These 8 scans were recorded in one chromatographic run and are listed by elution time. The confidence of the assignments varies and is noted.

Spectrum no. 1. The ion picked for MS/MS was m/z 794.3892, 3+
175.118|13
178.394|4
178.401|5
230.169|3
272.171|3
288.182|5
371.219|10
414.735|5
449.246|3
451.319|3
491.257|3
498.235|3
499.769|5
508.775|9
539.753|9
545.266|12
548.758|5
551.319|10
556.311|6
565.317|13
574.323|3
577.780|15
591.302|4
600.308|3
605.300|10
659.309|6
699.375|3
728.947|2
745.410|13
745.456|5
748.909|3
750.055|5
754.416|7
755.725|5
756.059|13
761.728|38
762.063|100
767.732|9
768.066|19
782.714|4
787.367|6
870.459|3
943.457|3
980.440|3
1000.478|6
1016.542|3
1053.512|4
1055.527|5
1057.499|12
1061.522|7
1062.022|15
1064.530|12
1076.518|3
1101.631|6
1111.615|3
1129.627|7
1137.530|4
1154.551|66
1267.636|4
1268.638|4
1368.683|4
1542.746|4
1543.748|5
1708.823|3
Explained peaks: 175.12 -> y1, 545.27 -> y5, 659.31 -> y6, 787.37 -> y7, 943.46 -> y9, 1000.48 -> y10, 1057.50 -> y11, 1154.55 -> y12, 577.78 -> y12^2+, 1267.64 -> y13, 1368.68 -> y14, 1542.75 -> y16, 288.18 -> b2^2+, 1137.53 -> y12-NH3, 1708.82 -> y18-H3PO4, 371.22 -> b4-H3PO4^2+, 414.74 -> b5-H3PO4^2+, 498.24 -> b6-H2O^2+, 1016.54 -> b7-H3PO4, 508.78 -> b7-H3PO4^2+, 548.76 -> b7-H2O^2+, 1129.63 -> b8-H3PO4, 565.32 -> b8-H3PO4^2+, 605.30 -> b8-H2O^2+, 699.38 -> b12-H3PO4^2+, 748.91 -> b13-H3PO4^2+, 761.73 -> precursor-H3PO4^3+, 762.06 -> precursor-H3PO4^3+ isotope, 1268.64 -> y13 isotope, 1543.75 -> y16 isotope
Proposed peptide: (+304.21)-RNPS(+79.97)SSTLPGGGVQNPSADR
Assignment confidence: 95%

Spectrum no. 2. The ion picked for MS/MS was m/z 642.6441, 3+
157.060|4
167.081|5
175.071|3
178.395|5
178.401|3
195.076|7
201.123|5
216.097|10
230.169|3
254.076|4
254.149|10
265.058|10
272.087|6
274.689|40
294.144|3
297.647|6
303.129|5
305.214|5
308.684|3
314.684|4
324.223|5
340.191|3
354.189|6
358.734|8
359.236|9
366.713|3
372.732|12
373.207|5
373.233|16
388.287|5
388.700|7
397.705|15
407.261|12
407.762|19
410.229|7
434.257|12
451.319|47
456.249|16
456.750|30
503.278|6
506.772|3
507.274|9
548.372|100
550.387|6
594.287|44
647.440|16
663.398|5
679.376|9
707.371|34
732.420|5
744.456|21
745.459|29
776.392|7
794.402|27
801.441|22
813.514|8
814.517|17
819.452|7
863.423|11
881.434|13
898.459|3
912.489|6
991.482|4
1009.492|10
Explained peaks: 451.32 -> y1, 548.37 -> y2, 274.69 -> y2^2+, 663.40 -> y3, 434.26 -> b1, 594.29 -> b2, 707.37 -> b3, 794.40 -> b4, 881.43 -> b5, 1009.49 -> b6, 732.42 -> y4-H3PO4, 366.71 -> y4-H3PO4^2+, 819.45 -> y5-H3PO4, 410.23 -> y5-H3PO4^2+, 776.39 -> b4-H2O, 863.42 -> b5-H2O, 991.48 -> b6-H2O, 679.38 -> a3, 157.06 -> int(SS-H2O), 175.07 -> int(SS), 201.12 -> int(IS), 216.10 -> int(SQ), 303.13 -> int(SSQ), 305.21 -> intact tag
Proposed peptide: (+304.21)-EC(+57.02)ISSQSS(+79.97)DPK(+304.21)
Assignment confidence: 95%
Lower-ranked matches: (+304.21)-EC(+57.02)ISSQS(+79.97)SDPK(+304.21) (5%)
These differ only in where the modification sits.

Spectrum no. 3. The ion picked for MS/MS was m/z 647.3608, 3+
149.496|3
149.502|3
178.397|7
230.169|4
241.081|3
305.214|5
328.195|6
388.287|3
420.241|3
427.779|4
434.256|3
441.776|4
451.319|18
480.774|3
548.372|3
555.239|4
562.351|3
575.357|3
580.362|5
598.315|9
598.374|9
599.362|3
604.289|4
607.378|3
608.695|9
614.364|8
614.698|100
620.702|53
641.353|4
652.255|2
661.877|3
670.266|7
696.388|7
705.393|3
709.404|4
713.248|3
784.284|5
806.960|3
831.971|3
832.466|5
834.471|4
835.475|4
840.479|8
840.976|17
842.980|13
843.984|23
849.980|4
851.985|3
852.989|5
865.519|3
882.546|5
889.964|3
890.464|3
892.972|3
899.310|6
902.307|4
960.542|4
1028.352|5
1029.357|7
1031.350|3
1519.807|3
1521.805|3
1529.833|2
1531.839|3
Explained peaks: 451.32 -> y1, 1521.81 -> y11, 575.36 -> b2, 882.55 -> b5, 441.78 -> b5^2+, 661.88 -> b10^2+, 960.54 -> y7-H3PO4, 480.77 -> y7-H3PO4^2+, 328.20 -> b3-NH3^2+, 865.52 -> b5-NH3, 696.39 -> b11-H3PO4^2+, 614.70 -> precursor-H3PO4^3+, 641.35 -> precursor-H2O^3+, 305.21 -> intact tag
Proposed peptide: (+304.21)-NRPPLPAGTNS(+79.97)K(+304.21)
Assignment confidence: 85%

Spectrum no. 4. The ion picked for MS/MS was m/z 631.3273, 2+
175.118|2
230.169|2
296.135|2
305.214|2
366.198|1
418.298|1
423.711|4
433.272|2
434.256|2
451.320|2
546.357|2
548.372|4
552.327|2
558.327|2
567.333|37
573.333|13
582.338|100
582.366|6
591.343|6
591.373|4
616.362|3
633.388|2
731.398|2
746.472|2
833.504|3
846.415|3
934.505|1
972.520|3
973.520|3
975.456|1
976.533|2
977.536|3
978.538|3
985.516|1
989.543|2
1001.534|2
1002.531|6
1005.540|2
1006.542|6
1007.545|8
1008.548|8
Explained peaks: 175.12 -> y1, 433.27 -> b1, 546.36 -> b2, 633.39 -> b3, 746.47 -> b4, 833.50 -> b5, 731.40 -> y7-H3PO4, 616.36 -> b3-NH3, 582.34 -> precursor-H3PO4^2+, 305.21 -> intact tag
Proposed peptide: (+304.21)-QLSLSS(+79.97)SR
Assignment confidence: 50%
Lower-ranked matches: (+304.21)-QLSLSSS(+79.97)R (45%)
These differ only in where the modification sits.

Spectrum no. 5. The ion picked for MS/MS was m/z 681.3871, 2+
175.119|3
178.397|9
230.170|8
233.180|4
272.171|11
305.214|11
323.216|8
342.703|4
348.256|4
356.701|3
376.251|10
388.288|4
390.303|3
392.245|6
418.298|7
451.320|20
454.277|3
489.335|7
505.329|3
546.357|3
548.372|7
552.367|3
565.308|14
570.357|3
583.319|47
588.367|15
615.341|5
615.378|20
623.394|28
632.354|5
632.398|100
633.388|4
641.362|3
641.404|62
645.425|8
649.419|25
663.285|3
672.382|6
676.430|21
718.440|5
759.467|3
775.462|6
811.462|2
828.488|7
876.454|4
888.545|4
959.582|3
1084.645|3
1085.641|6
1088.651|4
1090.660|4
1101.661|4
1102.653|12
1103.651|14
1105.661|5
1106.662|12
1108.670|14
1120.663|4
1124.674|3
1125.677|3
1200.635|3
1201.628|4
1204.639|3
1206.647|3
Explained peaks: 451.32 -> y1, 552.37 -> y2, 649.42 -> y3, 376.25 -> b1, 489.34 -> b2, 546.36 -> b3, 718.44 -> y4-H3PO4, 775.46 -> y5-H3PO4, 888.55 -> y6-H3PO4, 615.38 -> b4-H3PO4, 348.26 -> a1, 632.40 -> precursor-H3PO4^2+, 672.38 -> precursor-H2O^2+, 305.21 -> intact tag
Proposed peptide: (+304.21)-ALGS(+79.97)PTK(+304.21)
Assignment confidence: 98%

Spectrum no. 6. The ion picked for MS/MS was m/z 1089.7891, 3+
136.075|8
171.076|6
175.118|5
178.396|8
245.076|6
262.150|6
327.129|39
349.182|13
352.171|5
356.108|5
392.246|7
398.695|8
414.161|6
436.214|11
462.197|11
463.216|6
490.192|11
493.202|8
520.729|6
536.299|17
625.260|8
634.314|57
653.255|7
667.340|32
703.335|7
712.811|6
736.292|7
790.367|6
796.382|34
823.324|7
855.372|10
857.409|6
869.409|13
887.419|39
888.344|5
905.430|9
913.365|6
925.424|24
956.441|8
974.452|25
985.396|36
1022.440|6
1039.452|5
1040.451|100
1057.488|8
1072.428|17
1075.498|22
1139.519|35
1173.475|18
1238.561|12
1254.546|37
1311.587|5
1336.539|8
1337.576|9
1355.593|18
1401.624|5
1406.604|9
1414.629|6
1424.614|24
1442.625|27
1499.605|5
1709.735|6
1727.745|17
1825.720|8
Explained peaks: 175.12 -> y1, 262.15 -> y2, 349.18 -> y3, 436.21 -> y4, 634.31 -> y6, 888.34 -> y8, 985.40 -> y9, 493.20 -> y9^2+, 1072.43 -> y10, 1173.48 -> y11, 1336.54 -> y12, 1499.61 -> y13, 1825.72 -> y17, 913.37 -> y17^2+, 392.25 -> b1, 536.30 -> b3, 667.34 -> b4, 796.38 -> b5, 925.42 -> b6, 1040.45 -> b7, 1139.52 -> b8, 1254.55 -> b9, 1355.59 -> b10, 1442.63 -> b11, 703.34 -> y7-H3PO4, 352.17 -> y7-H3PO4^2+, 790.37 -> y8-H3PO4, 887.42 -> y9-H3PO4, 974.45 -> y10-H3PO4, 1075.50 -> y11-H3PO4, 1238.56 -> y12-H3PO4, 1401.62 -> y13-H3PO4, 1727.75 -> y17-H3PO4, 1022.44 -> b7-H2O, 1337.58 -> b10-H2O, 1424.61 -> b11-H2O, 1414.63 -> a11, 245.08 -> int(ED), 327.13 -> int(PGGD), 490.19 -> int(PGGDY), 653.26 -> int(PGGDYY), 136.08 -> immonium Y
Proposed peptide: (+304.21)-SGSMEEDVDTSPGGDYYTSPSS(+79.97)PTSSSR
Assignment confidence: 98%

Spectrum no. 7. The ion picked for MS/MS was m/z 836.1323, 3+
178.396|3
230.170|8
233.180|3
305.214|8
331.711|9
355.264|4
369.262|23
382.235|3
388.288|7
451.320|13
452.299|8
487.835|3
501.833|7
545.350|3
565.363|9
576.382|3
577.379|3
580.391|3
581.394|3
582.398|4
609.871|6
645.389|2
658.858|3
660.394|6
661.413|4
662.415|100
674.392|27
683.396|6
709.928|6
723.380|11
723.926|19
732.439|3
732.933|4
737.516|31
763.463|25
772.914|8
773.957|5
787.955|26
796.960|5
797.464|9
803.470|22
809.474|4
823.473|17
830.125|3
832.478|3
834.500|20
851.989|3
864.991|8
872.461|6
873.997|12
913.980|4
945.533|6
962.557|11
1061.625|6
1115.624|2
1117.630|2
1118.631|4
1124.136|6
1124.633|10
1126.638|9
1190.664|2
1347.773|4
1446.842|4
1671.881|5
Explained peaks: 451.32 -> y1, 565.36 -> y2, 662.42 -> y3, 331.71 -> y3^2+, 763.46 -> y4, 382.24 -> y4^2+, 834.50 -> y5, 962.56 -> y6, 1061.63 -> y7, 1190.66 -> y8, 737.52 -> b1, 369.26 -> b1^2+, 658.86 -> b6^2+, 723.38 -> b7^2+, 772.91 -> b8^2+, 872.46 -> b10^2+, 645.39 -> y3-NH3, 945.53 -> y6-NH3, 1671.88 -> y13-H3PO4, 452.30 -> b3-H3PO4^2+, 501.83 -> b4-H3PO4^2+, 545.35 -> b5-H3PO4^2+, 609.87 -> b6-H3PO4^2+, 1347.77 -> b7-H3PO4, 674.39 -> b7-H3PO4^2+, 1446.84 -> b8-H3PO4, 723.93 -> b8-H3PO4^2+, 787.96 -> b9-H3PO4^2+, 823.47 -> b10-H3PO4^2+, 874.00 -> b11-H3PO4^2+, 913.98 -> b11-H2O^2+, 803.47 -> precursor-H3PO4^3+, 830.13 -> precursor-H2O^3+, 305.21 -> intact tag
Proposed peptide: (+304.21)-K(+304.21)PS(+79.97)VSEEVQATPNK(+304.21)
Assignment confidence: 99%

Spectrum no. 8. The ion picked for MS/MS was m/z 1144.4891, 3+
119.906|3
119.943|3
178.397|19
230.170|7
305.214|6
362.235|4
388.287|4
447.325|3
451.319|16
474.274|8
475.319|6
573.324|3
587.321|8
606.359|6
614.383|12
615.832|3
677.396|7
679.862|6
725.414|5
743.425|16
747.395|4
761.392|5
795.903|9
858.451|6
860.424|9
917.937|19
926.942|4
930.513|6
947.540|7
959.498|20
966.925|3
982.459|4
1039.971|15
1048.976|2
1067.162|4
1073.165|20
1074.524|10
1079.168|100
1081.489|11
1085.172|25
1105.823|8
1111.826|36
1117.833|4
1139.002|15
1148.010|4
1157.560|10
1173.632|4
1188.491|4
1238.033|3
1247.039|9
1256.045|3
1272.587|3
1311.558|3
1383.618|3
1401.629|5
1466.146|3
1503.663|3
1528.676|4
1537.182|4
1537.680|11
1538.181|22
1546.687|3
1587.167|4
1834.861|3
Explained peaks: 451.32 -> y1, 614.38 -> y2, 743.43 -> y3, 858.45 -> y4, 959.50 -> y5, 1074.52 -> y6, 362.24 -> b1, 475.32 -> b2, 606.36 -> b3, 677.40 -> b4, 947.54 -> b7, 474.27 -> b7^2+, 1173.63 -> b9, 587.32 -> b9^2+, 615.83 -> b10^2+, 679.86 -> b11^2+, 761.39 -> b12^2+, 966.93 -> b15^2+, 725.41 -> y3-H2O, 1157.56 -> y7-H3PO4, 1272.59 -> y8-H3PO4, 1401.63 -> y9-H3PO4, 930.51 -> b7-NH3, 795.90 -> b13-H3PO4^2+, 860.42 -> b14-H3PO4^2+, 1834.86 -> b15-H3PO4, 917.94 -> b15-H3PO4^2+, 982.46 -> b16-H3PO4^2+, 1039.97 -> b17-H3PO4^2+, 447.33 -> a2, 1111.83 -> precursor-H3PO4^3+, 305.21 -> intact tag
Proposed peptide: (+304.21)-GLMAGGRPEGQYS(+79.97)EDEDT(+79.97)DTDEYK(+304.21)
Assignment confidence: 98%

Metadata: Sample from Homo sapiens. Urea lysis, reduction/alkylation, LysC/trypsin digestion, TMTpro-18plex labelling, Fe-NTA phosphopeptide enrichment (mini-phos), StageTip desalting; nanoLC on Accucore C18 column, Orbitrap Fusion Lumos with FAIMSpro, high-resolution MS2. Sample details: extract: phosphopeptide enrichment (Fe-NTA). Digested with trypsin. Fragmentation by HCD; spectra measured on Orbitrap Fusion Lumos.